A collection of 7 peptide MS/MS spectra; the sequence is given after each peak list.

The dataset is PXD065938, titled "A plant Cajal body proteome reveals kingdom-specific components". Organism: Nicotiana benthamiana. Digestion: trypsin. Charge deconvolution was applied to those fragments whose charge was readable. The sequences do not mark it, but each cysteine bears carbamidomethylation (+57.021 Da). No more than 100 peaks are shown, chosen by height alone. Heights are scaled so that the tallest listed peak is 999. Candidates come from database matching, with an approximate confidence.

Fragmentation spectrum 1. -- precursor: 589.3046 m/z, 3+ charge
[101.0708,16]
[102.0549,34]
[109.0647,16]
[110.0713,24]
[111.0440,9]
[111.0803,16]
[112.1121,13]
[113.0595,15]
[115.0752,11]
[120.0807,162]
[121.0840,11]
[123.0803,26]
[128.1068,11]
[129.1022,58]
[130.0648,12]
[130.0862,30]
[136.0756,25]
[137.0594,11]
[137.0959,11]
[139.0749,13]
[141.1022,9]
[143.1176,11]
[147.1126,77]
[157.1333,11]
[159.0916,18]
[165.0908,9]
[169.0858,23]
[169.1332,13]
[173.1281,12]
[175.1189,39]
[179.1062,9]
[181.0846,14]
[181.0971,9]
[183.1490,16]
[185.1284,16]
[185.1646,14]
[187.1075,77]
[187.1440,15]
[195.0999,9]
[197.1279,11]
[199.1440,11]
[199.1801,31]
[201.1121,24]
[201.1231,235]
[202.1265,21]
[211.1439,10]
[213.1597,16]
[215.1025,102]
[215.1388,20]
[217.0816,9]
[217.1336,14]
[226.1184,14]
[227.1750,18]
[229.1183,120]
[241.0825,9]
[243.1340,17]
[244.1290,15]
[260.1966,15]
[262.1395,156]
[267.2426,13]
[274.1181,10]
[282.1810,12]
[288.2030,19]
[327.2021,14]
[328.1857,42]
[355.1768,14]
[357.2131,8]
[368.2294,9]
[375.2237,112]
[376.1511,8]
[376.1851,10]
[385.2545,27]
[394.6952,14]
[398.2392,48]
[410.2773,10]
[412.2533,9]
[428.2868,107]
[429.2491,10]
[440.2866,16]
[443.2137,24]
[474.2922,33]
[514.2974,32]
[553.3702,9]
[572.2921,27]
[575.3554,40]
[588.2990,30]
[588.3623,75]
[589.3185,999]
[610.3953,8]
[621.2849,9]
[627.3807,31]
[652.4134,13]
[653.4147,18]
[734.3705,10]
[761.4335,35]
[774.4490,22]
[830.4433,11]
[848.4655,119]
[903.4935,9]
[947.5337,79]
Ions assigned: 101.07 a1+ | 102.05 imm E | 120.08 imm F | 121.08 imm F 13C | 136.08 imm Y | 175.12 y1+ | 288.20 y2+ | 368.23 y3-NH3+ | 376.15 b3-NH3+ | 385.25 y3+ | 514.30 y4+ | 621.28 b5+ | 627.38 y5+ | 734.37 b6+ | 774.45 y6+ | 903.49 y7+
Peptide call: QTYEVIEEFIEPLR
Assignment confidence: 90%
Alternatives: nothing close
PTMs: none | Bond coverage: 9 of 13 | Precursor neutral mass: 1764.892 Da

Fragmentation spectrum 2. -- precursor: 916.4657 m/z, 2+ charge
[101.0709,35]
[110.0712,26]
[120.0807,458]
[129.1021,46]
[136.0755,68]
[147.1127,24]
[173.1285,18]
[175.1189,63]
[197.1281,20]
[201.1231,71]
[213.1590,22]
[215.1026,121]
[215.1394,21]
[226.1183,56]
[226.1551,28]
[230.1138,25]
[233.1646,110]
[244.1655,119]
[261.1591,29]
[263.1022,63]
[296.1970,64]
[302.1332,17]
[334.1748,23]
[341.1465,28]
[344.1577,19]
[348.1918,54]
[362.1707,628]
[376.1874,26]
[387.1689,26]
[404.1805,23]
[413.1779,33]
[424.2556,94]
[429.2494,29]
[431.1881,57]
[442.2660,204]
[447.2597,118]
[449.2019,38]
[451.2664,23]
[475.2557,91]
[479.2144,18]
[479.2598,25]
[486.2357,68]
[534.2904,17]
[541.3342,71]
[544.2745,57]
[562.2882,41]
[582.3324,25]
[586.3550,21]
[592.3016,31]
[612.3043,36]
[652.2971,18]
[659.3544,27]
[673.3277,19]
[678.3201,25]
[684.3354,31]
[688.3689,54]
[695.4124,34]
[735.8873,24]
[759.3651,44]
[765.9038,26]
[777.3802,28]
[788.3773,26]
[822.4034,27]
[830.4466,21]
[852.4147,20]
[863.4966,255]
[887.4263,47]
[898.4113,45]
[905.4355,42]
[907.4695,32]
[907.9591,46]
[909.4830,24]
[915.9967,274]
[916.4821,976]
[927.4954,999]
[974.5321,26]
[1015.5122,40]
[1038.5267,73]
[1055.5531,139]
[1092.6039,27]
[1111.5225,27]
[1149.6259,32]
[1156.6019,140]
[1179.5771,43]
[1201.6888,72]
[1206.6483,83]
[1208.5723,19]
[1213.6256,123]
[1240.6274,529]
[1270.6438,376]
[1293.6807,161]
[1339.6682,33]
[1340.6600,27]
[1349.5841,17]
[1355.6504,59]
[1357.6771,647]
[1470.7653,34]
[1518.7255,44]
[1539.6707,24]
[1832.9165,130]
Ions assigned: 101.07 imm Q | 120.08 imm F | 129.10 y1-H2O+ | 147.11 y1+ | 173.13 internal-IS-CO | 197.13 internal-VP | 201.12 internal-IS | 215.10 b2+ | 226.12 internal-QP | 226.16 y2-H2O+ | 230.11 internal-TQ | 233.16 internal-FI-CO | 244.17 y2+ | 261.16 internal-FI | 263.10 internal-DF | 334.17 a3+ | 344.16 b3-H2O+ | 348.19 internal-FIS | 362.17 b3+ | 376.19 internal-DFI | 387.17 internal-PAAM(ox) | 424.26 y4-H2O+ | 442.27 y4+ | 447.26 a4+ | 475.26 b4+ | 486.24 internal-PAAM(ox)V | 534.29 a5+ | 541.33 y5+ | 544.27 b5-H2O+ | 562.29 b5+ | 688.37 y6+ | 695.41 y7-CH4SO+ | 735.89 y15++ | 759.37 b8-H2O+ | 777.38 b8+ | 830.45 y8+ | 863.50 y9-CH4SO+ | 887.43 b9-H2O+ | 905.44 b9+ | 907.47 precursor-H2O++ | 907.96 precursor-NH3++ | 909.48 y9-H2O+ | 927.50 y9+ | 1038.53 y10-NH3+ | 1055.55 y10+ | 1092.60 y11-CH4SO+ | 1149.63 y12-CH4SO+ | 1156.60 y11+ | 1206.65 y13-CH4SO+ | 1213.63 y12+ | 1270.64 y13+ | 1293.68 y14-CH4SO+ | 1339.67 y14-H2O+ | 1340.66 y14-H2O+ 13C | 1357.68 y14+ | 1470.77 y15+
Peptide call: VDFISGGTQPAAM(ox)VPTPK
Assignment confidence: 99%
Alternatives: nothing close
PTMs: oxidation on M13 | Bond coverage: 14 of 17 | Protein match: SAP30-binding protein (LOC104245784, A0A1U7Y6J8) | Protein positions: 333-350 | Precursor neutral mass: 1830.917 Da

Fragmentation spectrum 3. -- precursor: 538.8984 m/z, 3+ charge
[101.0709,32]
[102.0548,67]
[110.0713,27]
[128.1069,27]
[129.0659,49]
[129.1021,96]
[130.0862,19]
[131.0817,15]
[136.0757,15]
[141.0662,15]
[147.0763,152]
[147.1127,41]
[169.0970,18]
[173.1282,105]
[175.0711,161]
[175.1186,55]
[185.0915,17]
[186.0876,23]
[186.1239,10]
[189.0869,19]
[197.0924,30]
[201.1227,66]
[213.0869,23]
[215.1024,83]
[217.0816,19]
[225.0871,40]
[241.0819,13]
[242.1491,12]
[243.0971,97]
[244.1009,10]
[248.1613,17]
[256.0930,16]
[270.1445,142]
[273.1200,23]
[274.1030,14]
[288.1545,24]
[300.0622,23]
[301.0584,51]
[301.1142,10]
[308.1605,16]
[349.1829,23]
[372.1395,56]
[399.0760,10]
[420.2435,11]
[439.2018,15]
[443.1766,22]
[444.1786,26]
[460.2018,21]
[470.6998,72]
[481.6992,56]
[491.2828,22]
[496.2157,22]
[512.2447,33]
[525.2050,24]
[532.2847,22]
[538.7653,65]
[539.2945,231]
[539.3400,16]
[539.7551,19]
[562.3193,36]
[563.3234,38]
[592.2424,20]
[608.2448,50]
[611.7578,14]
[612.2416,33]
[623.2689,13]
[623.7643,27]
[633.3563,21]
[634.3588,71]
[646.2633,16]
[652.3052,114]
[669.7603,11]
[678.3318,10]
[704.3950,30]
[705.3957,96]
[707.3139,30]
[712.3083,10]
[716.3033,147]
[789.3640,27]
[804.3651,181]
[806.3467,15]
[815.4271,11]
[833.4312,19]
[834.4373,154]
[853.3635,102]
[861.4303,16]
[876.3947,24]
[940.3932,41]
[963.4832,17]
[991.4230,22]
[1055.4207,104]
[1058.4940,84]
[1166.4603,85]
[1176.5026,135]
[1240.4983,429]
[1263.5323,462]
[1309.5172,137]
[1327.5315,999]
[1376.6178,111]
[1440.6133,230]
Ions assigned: 101.07 imm Q | 110.07 imm H | 136.08 imm Y | 147.08 a2+ | 173.13 internal-SL-CO | 175.07 b2+ | 175.12 y1+ | 186.09 internal-GQ | 201.12 internal-SL | 270.14 b3-H2O+ | 273.12 internal-SGQ | 288.15 b3+ | 301.11 internal-GQD | 349.18 y3+ | 470.70 y8++ | 512.24 y4+ | 592.24 y10++ | 612.24 y11-NH3++ | 652.31 y6-CH4SO+ | 716.30 y6+ | 789.36 y7-CH4SO+ | 853.36 y7+ | 876.39 y8-CH4SO+ | 940.39 y8+ | 991.42 y9-CH4SO+ | 1055.42 y9+ | 1166.46 y10-NH3+ | 1176.50 y11-CH4SO+ | 1240.50 y11+ | 1263.53 y12-CH4SO+ | 1309.52 y12-H2O+ | 1327.53 y12+ | 1376.62 y13-CH4SO+ | 1440.61 y13+
Peptide call: SSLSGQDSHGM(ox)YSSR
Assignment confidence: 99%
Alternatives: nothing close
PTMs: oxidation on M11 | Bond coverage: 11 of 14 | Precursor neutral mass: 1613.673 Da

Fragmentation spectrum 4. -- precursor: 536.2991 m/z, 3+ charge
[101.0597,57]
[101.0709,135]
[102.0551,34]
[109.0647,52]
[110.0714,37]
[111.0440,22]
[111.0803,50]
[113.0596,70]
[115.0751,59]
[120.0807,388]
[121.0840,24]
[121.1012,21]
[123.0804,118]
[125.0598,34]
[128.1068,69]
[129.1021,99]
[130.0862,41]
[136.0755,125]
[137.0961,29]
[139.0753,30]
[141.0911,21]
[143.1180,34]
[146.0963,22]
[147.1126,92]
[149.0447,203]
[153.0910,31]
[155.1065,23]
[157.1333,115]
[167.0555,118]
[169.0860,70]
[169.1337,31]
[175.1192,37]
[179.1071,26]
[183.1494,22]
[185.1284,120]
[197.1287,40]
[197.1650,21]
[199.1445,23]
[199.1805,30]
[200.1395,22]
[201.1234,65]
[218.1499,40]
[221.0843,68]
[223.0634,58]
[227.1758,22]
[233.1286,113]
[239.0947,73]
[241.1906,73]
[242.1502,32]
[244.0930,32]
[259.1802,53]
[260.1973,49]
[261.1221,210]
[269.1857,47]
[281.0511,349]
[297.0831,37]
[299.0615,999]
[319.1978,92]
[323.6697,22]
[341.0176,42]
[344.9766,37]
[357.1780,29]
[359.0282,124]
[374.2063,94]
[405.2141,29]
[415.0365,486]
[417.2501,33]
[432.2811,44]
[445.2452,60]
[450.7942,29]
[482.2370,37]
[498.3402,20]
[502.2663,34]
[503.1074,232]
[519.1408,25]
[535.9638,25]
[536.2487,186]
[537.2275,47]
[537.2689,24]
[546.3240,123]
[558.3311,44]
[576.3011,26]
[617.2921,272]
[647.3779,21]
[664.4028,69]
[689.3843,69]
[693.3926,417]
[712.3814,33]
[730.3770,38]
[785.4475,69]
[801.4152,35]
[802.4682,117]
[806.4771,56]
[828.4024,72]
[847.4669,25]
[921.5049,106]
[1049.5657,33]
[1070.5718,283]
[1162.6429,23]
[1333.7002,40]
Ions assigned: 101.07 imm Q | 120.08 imm F | 121.08 imm F 13C | 129.10 y1-H2O+ | 130.09 y1-NH3+ | 136.08 imm Y | 147.11 y1+ | 157.13 a2+ | 185.13 b2+ | 200.14 y2-H2O+ | 201.12 y2-NH3+ | 218.15 y2+ | 319.20 y3+ | 357.18 internal-IQD | 374.21 internal-PYI | 405.21 internal-YIQ | 417.25 a4+ | 432.28 y4+ | 445.25 b4+ | 502.27 internal-PYIQ | 546.32 y5+ | 558.33 b5+ | 617.29 internal-PYIQD | 693.39 y6+ | 730.38 internal-PYIQDI | 801.42 b7+ | 806.48 y7+ | 921.50 y8+ | 1049.57 y9+ | 1162.64 y10+
Peptide call: LAPYIQDIFNITAK
Assignment confidence: 99%
Alternatives: nothing close
PTMs: none | Bond coverage: 11 of 13 | Precursor neutral mass: 1605.875 Da

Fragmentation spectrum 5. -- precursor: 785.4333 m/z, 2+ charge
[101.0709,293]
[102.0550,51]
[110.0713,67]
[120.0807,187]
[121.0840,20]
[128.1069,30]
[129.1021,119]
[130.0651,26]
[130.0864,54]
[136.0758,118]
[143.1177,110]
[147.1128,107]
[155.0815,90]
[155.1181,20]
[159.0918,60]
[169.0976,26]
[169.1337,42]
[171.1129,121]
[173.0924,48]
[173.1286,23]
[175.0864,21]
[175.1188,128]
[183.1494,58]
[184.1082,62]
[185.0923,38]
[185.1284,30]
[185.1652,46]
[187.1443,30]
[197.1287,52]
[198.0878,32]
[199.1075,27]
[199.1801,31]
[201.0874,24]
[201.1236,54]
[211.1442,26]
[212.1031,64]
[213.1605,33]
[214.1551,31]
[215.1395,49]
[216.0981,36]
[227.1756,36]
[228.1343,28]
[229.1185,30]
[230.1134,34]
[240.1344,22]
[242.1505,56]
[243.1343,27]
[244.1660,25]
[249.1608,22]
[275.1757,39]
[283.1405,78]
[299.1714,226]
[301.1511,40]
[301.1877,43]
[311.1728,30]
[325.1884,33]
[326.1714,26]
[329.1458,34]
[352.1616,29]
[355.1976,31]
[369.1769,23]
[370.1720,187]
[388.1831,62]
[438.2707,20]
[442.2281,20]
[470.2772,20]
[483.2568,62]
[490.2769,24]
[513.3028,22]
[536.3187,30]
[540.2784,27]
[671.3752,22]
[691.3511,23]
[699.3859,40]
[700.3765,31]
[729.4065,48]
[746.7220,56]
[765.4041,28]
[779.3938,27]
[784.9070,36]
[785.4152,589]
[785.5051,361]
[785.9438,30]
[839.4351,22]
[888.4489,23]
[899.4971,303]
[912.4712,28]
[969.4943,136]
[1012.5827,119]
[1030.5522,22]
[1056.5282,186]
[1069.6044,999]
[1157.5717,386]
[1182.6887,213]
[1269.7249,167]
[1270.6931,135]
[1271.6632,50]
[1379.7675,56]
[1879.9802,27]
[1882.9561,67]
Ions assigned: 101.07 imm Q | 120.08 imm F | 121.08 imm F 13C | 136.08 imm Y | 143.12 internal-IG-CO | 155.08 b2-H2O+ | 171.11 internal-IG | 173.09 b2+ | 173.13 internal-SI-CO | 175.12 y1+ | 198.09 internal-QS-H2O | 199.18 internal-LL-CO | 201.12 internal-SI | 212.10 internal-TQ-H2O | 216.10 internal-QS | 227.18 internal-LL | 230.11 internal-TQ | 283.14 b3-H2O+ | 301.15 b3+ | 370.17 b4-H2O+ | 388.18 b4+ | 483.26 b5-H2O+ | 536.32 y4+ | 540.28 b6-H2O+ | 671.38 b7+ | 699.39 y5+ | 899.50 y7+ | 1012.58 y8+ | 1069.60 y9+ | 1182.69 y10+ | 1269.72 y11+ | 1379.77 y12-H2O+
Peptide call: ATQSIGLLSYTFLR
Assignment confidence: 99%
Alternatives: nothing close
PTMs: none | Bond coverage: 9 of 13 | Precursor neutral mass: 1568.852 Da

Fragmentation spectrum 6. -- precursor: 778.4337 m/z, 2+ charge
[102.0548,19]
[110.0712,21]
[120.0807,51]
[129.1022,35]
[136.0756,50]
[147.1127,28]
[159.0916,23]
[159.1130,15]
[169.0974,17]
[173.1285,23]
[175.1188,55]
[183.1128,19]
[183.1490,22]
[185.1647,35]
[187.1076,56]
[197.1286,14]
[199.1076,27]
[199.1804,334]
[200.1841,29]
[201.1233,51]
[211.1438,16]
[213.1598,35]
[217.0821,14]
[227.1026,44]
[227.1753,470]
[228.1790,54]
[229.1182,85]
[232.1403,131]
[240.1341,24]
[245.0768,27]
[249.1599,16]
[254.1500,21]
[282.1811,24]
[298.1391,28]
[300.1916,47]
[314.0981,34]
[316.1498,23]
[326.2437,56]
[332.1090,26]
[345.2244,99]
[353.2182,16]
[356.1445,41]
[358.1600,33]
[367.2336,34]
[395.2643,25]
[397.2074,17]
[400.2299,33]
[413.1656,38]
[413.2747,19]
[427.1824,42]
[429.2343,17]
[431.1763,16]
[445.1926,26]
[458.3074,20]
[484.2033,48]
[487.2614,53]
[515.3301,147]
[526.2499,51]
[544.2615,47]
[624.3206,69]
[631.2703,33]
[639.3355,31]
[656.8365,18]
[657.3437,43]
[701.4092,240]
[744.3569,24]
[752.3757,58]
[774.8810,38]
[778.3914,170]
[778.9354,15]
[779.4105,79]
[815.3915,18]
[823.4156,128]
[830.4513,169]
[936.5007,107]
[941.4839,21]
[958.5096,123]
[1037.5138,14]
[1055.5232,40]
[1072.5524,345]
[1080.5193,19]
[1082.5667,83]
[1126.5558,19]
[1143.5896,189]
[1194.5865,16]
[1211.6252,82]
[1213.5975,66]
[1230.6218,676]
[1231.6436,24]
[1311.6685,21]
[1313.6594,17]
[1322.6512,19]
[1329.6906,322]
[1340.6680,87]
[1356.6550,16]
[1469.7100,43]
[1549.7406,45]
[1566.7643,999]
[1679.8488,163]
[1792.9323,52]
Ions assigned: 102.05 imm E | 159.09 imm W | 159.11 internal-VS-CO | 169.10 internal-VS-H2O | 175.12 y1+ | 185.16 internal-LV-CO | 187.11 internal-VS | 199.18 a2+ | 200.18 a2+ 13C | 213.16 internal-LV | 227.18 b2+ | 228.18 b2+ 13C | 232.14 y2+ | 282.18 internal-LVS-H2O | 300.19 internal-LVS | 326.24 b3+ | 345.22 y3+ | 395.26 b4-H2O+ | 413.27 b4+ | 458.31 y4+ | 515.33 y5+ | 656.84 y12-NH3++ | 701.41 y6+ | 830.45 y7+ | 941.48 y8-NH3+ | 958.51 y8+ | 1055.52 y9-NH3+ | 1072.55 y9+ | 1126.56 y10-NH3+ | 1143.59 y10+ | 1213.60 y11-NH3+ | 1230.62 y11+ | 1311.67 y12-H2O+ | 1329.69 y12+
Peptide call: LLVSANQEWGLLGR
Assignment confidence: 99%
Alternatives: nothing close
PTMs: none | Bond coverage: 12 of 13 | Precursor neutral mass: 1554.853 Da

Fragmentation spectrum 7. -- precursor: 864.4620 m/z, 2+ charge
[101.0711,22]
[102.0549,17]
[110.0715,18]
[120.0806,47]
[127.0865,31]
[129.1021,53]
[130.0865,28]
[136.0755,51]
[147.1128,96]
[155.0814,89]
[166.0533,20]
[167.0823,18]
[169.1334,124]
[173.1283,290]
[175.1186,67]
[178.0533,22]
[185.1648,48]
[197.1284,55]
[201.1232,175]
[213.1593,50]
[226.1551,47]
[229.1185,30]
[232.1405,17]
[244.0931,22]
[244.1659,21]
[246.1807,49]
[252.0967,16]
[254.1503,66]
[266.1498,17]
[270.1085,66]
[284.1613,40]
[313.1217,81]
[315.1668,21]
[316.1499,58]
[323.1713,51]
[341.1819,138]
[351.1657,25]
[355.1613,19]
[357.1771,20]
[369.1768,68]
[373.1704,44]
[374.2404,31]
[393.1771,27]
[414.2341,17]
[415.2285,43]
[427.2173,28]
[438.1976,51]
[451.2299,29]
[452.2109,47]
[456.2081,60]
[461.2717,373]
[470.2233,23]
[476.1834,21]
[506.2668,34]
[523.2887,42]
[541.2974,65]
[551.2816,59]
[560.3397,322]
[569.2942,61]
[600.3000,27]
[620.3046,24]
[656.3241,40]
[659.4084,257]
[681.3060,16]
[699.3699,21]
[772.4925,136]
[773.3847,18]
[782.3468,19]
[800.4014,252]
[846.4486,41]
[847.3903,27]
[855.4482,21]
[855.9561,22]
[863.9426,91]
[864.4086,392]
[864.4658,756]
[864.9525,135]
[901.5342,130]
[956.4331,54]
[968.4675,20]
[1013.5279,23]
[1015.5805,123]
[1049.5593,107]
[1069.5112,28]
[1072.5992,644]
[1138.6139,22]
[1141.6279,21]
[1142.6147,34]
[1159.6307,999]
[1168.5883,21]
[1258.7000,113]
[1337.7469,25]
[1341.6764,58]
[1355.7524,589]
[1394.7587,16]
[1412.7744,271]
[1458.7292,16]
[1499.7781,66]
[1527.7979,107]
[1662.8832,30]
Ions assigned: 101.07 imm Q | 102.05 imm E | 127.09 internal-GP-CO | 129.10 y1-H2O+ | 130.09 y1-NH3+ | 147.11 y1+ | 155.08 internal-GP | 169.13 internal-PV-CO | 173.13 a2+ | 185.16 internal-IV-CO | 197.13 internal-PV | 201.12 b2+ | 213.16 internal-IV | 229.12 internal-LD | 244.09 internal-NE | 246.18 y2+ | 254.15 internal-GPV | 266.15 internal-PVS-H2O | 270.11 internal-DGP | 284.16 internal-PVS | 315.17 internal-VSQ | 316.15 b3+ | 341.18 internal-GPVS | 355.16 b4-H2O+ | 357.18 internal-NEI | 369.18 internal-DGPV | 373.17 b4+ | 374.24 y3+ | 414.23 internal-VVSQ | 452.21 b5-H2O+ | 461.27 y4+ | 470.22 b5+ | 541.30 a6+ | 551.28 b6-H2O+ | 560.34 y5+ | 569.29 b6+ | 656.32 b7+ | 659.41 y6+ | 772.49 y7+ | 864.47 precursor++ | 901.53 y8+ | 956.43 b10+ | 1015.58 y9+ | 1069.51 b11+ | 1072.60 y10+ | 1141.63 y11-H2O+ | 1142.61 y11-NH3+ | 1159.63 y11+ | 1168.59 b12+ | 1258.70 y12+ | 1337.75 y13-H2O+ | 1355.75 y13+ | 1394.76 y14-H2O+ | 1412.77 y14+ | 1527.80 y15+
Peptide call: SLDGPVSGNEIVVSQVK
Assignment confidence: 99%
Alternatives: nothing close
PTMs: none | Bond coverage: 15 of 16 | Precursor neutral mass: 1726.909 Da